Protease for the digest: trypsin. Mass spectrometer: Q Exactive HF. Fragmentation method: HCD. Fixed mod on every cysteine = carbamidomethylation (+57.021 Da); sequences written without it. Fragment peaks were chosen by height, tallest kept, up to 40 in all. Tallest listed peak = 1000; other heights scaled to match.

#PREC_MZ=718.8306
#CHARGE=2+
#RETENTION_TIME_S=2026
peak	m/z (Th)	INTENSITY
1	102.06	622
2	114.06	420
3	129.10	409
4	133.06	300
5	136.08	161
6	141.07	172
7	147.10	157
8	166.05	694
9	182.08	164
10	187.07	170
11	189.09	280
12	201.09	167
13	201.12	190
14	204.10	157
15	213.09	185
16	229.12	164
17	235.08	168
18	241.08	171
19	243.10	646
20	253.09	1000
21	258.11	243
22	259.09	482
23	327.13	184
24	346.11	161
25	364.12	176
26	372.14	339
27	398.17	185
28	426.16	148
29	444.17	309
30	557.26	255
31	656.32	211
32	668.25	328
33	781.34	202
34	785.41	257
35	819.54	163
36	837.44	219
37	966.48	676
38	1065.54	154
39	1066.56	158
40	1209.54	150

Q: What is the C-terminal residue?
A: M (methionine).

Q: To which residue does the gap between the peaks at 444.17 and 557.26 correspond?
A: Delta = 113.09; match: leucine or isoleucine (L/I) (residue mass 113.08).

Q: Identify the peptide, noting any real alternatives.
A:
1) AGEADLVIAGGTESM[+15.9949], probability 99%

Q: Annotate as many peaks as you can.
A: imm(E) at 102.06, y1 at 166.05, y2-CH4SO at 189.09, y2-H2O at 235.08, y2 at 253.09, b3 at 258.11, y3-H2O at 364.12, b5-H2O at 426.16, b5 at 444.17, b6 at 557.26, b7 at 656.32, y7 at 668.25, y8 at 781.34

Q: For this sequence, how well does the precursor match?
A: The calculated m/z equals 718.8323; accordingly, the error equals -2.4 ppm.

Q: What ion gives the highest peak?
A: You are looking at y2 at m/z 253.09, which corresponds to the last 2 residues (SM), charge 1+.

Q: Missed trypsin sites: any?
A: Missed cleavages: none.